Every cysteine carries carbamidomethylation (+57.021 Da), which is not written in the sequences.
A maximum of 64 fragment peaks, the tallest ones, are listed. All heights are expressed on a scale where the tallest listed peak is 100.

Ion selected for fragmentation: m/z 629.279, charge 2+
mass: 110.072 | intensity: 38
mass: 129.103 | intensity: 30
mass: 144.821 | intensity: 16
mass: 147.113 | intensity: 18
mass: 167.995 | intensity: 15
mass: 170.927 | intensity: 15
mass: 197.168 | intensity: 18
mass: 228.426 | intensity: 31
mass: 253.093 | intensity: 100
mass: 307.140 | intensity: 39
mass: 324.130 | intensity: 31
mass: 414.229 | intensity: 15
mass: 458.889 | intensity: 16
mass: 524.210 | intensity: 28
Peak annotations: 147.113 = y1; 307.140 = y2; 253.093 = b2; 324.130 = b3; 524.210 = b5; 129.103 = y1-H2O; 110.072 = immonium H
Likeliest peptide: DHAAELANECK - high
Modifications: only the fixed ones
Theoretical neutral mass: 1256.5456 Da
Share of listed intensity explained: 69%
Backbone bonds with an ion: 5 of 10
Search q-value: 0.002
Source protein: General odorant-binding protein 19d (Obp19d, P54192)
Organism: Drosophila melanogaster
Residues whose order the peaks leave open: D1-H2, A4-E5, L6-E9

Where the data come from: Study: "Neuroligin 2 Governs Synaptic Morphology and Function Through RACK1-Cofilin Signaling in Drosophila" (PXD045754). The material is from Drosophila melanogaster. Experimental condition: extract: affinity pull-down. The proteins underwent trypsin digestion. Peptides were fragmented with HCD and the spectra were recorded on Q Exactive.